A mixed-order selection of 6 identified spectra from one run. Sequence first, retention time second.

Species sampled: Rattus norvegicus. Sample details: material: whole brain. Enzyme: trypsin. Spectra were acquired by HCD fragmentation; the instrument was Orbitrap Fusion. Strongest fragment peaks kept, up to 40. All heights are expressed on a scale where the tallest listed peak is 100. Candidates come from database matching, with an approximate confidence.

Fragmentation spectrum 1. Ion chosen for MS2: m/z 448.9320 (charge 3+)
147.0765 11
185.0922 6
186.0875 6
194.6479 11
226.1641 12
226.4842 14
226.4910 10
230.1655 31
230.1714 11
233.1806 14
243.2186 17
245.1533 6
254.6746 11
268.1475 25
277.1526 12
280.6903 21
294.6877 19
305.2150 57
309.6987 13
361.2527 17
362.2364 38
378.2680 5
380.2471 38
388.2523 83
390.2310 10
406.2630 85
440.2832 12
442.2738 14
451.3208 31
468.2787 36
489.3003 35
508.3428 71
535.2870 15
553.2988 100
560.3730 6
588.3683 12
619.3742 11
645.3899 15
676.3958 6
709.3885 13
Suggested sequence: [TMTpro]-TM[Oxidation]VGQGK[TMTpro] [firm, 98%]
Peak assignments: 553.2988 b2; 406.2630 b1; 508.3428 y2; 305.2150 cleaved tag; 489.3003 b2-CH4SO; 451.3208 y1; 645.3899 b4-CH4SO; 535.2870 b2-H2O; 709.3885 b4; 588.3683 b3-CH4SO; 226.1641 y1²⁺; 254.6746 y2²⁺; 619.3742 y3-NH3; 676.3958 y4-NH3; 378.2680 a1
RT: 44.0 min

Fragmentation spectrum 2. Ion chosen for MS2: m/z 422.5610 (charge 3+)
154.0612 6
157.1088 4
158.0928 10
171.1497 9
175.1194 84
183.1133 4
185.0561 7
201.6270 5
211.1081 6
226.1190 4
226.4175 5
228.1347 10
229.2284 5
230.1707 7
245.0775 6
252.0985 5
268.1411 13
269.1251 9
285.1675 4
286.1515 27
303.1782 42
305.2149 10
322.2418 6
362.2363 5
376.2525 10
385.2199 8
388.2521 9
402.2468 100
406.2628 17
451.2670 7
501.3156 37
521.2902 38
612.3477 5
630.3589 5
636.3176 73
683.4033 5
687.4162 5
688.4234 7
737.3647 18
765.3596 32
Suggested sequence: [TMTpro]-TDDEVVQR [firm, 99%]
Peak assignments: 402.2468 y3; 175.1194 y1; 636.3176 b3; 303.1782 y2; 521.2902 b2; 501.3156 y4; 765.3596 b4; 286.1515 y2-NH3; 737.3647 a4; 406.2628 b1; 305.2149 cleaved tag; 228.1347 internal VQ; 158.0928 y1-NH3; 385.2199 y3-NH3; 245.0775 internal DE; 612.3477 y5-H2O; 630.3589 y5; 201.6270 y3²⁺; 285.1675 y2-H2O; 157.1088 y1-H2O
RT: 36.6 min

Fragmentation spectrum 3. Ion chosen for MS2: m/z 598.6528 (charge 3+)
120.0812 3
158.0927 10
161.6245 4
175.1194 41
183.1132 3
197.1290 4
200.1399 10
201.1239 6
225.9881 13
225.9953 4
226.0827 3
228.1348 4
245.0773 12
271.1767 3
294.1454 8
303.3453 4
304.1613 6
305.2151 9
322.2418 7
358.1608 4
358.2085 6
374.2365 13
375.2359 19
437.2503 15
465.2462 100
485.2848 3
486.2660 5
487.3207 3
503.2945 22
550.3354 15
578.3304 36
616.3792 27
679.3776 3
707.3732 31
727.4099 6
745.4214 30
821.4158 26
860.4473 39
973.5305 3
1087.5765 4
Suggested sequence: [TMTpro]-C[Carbamidomethyl]IENLDELQSLR [firm, 99%]
Peak assignments: 465.2462 b1; 175.1194 y1; 860.4473 y7; 578.3304 b2; 707.3732 b3; 745.4214 y6; 616.3792 y5; 821.4158 b4; 503.2945 y4; 375.2359 y3; 550.3354 a2; 437.2503 a1; 245.0773 internal DE; 200.1399 internal NL-CO; 158.0927 y1-NH3; 305.2151 cleaved tag; 727.4099 y6-H2O; 201.1239 internal SL; 358.2085 y3-NH3; 486.2660 y4-NH3; 358.1608 internal LDE; 1087.5765 y9; 228.1348 internal NL; 973.5305 y8; 183.1132 internal SL-H2O; 679.3776 a3; 485.2848 y4-H2O; 271.1767 y2-NH3
RT: 101.8 min

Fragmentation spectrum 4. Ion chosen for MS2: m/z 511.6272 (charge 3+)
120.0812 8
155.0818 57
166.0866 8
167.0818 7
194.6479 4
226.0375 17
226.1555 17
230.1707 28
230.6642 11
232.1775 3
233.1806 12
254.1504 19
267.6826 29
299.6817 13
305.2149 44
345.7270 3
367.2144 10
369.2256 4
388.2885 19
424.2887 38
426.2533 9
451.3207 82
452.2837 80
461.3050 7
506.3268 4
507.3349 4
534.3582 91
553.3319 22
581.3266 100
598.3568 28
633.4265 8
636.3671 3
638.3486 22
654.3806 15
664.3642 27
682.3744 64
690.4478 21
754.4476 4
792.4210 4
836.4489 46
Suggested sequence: [TMTpro]-FETPGVM[Oxidation]K[TMTpro] [firm, 99%]
Peak assignments: 581.3266 b2; 534.3582 y2-CH4SO; 451.3207 y1; 452.2837 b1; 682.3744 b3; 155.0818 internal PG; 836.4489 b5; 305.2149 cleaved tag; 424.2887 a1; 267.6826 y2-CH4SO²⁺; 598.3568 y2; 664.3642 b3-H2O; 553.3319 a2; 690.4478 y4-CH4SO; 254.1504 internal PGV; 654.3806 a3; 299.6817 y2²⁺; 426.2533 y5²⁺; 633.4265 y3-CH4SO; 120.0812 immonium F; 754.4476 y4
RT: 90.9 min

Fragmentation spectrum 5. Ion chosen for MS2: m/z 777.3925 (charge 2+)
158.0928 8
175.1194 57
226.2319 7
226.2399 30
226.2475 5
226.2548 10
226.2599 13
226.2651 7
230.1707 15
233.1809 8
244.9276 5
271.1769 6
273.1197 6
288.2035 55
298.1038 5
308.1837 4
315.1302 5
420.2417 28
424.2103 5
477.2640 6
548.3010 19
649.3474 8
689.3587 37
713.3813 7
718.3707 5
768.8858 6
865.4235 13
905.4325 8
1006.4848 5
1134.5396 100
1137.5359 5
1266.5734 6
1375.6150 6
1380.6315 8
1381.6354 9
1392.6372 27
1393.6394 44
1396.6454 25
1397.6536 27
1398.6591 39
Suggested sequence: [TMTpro]-DGATSESGQELR [firm, 99%]
Peak assignments: 1134.5396 y11; 175.1194 y1; 288.2035 y2; 689.3587 y6; 420.2417 b1; 548.3010 b3; 865.4235 b6; 158.0928 y1-NH3; 649.3474 b4; 905.4325 y8; 271.1769 y2-NH3; 477.2640 b2; 273.1197 internal SGQ; 1266.5734 b10; 315.1302 internal GQE; 1006.4848 y9; 1137.5359 b9; 718.3707 b5-H2O
RT: 35.7 min

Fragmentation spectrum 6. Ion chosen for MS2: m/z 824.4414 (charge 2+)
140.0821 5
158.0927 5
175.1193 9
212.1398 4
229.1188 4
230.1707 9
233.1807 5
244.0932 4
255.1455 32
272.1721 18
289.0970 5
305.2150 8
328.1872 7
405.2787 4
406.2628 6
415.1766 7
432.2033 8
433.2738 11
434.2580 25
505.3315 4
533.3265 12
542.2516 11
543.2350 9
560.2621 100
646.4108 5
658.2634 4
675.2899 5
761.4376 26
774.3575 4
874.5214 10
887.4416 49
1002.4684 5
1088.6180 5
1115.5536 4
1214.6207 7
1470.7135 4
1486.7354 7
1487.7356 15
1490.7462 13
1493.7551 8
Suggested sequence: [TMTpro]-EVLDLVDQC[Carbamidomethyl]PR [firm, 99%]
Peak assignments: 560.2621 y4; 887.4416 y7; 255.1455 y2-NH3; 761.4376 b4; 434.2580 b1; 272.1721 y2; 533.3265 b2; 542.2516 y4-H2O; 874.5214 b5; 543.2350 y4-NH3; 175.1193 y1; 305.2150 cleaved tag; 432.2033 y3; 328.1872 internal VLD; 415.1766 y3-NH3; 1214.6207 y10; 406.2628 a1; 1002.4684 y8; 675.2899 y5; 646.4108 b3; 1088.6180 b7; 158.0927 y1-NH3; 289.0970 internal QC[Carbamidomethyl]; 1115.5536 y9; 229.1188 internal LD; 658.2634 y5-NH3; 505.3315 a2; 244.0932 internal DQ; 774.3575 y6
RT: 101.6 min